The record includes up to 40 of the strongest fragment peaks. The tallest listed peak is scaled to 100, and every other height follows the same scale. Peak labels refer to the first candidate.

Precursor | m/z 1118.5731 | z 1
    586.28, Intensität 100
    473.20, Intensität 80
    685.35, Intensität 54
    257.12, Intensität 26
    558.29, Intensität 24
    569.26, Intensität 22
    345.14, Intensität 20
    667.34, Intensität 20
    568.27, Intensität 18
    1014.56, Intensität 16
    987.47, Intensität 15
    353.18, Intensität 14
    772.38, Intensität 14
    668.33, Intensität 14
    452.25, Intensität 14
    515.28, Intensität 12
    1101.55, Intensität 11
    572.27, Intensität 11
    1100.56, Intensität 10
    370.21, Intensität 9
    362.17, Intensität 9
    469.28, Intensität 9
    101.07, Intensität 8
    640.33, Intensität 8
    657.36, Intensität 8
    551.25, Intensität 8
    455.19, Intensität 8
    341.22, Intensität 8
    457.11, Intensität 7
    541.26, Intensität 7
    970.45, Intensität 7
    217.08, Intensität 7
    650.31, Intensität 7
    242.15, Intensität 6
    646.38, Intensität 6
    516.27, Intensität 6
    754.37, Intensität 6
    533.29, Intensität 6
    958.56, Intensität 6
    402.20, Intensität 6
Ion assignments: {"586.28": "b5", "473.20": "b4", "685.35": "b6", "257.12": "internal QQ", "558.29": "a5", "569.26": "b5-NH3", "345.14": "b3", "667.34": "b6-H2O", "568.27": "b5-H2O", "987.47": "b9", "772.38": "b7", "668.33": "b6-NH3", "515.28": "y5-H2O", "1101.55": "prec-H2O 13C", "1100.56": "prec-H2O", "370.21": "internal QQI", "469.28": "internal QQIV", "101.07": "imm Q", "657.36": "a6", "341.22": "internal QIV", "970.45": "b9-NH3", "217.08": "b2", "242.15": "internal QI", "646.38": "y6", "516.27": "y5-NH3", "754.37": "b7-H2O", "533.29": "y5", "402.20": "internal VSNT"}
Best hit: SEQQIVSNTL
Assignment confidence: firm
Modifications: none | Chemical formula: C46H79N13O19 | Calculated monoisotopic mass: 1117.5615 Da | Precursor mass error: +3.8 ppm | Share of listed intensity explained: 82% | Source protein: Eukaryotic translation initiation factor 4 gamma 1 (EIF4G1, Q04637) | Protein positions: 1469-1478 | Observed mass: 1117.566 Da | Order not fixed by the main ion series: S1-E2, N8-T9

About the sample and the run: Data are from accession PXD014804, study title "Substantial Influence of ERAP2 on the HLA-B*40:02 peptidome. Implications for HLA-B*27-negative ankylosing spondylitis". Species of origin: Homo sapiens. Sample details: strain: HMy2.C1R transfected with HLA-B*40:02; material: B lymphoblastoid cells; extract: HLA class I-bound peptides (W6/32 immunoaffinity, acid elution). Data were acquired on peptides that had not been treated with a protease. Instrument used: Q Exactive. Fragmentation used: HCD.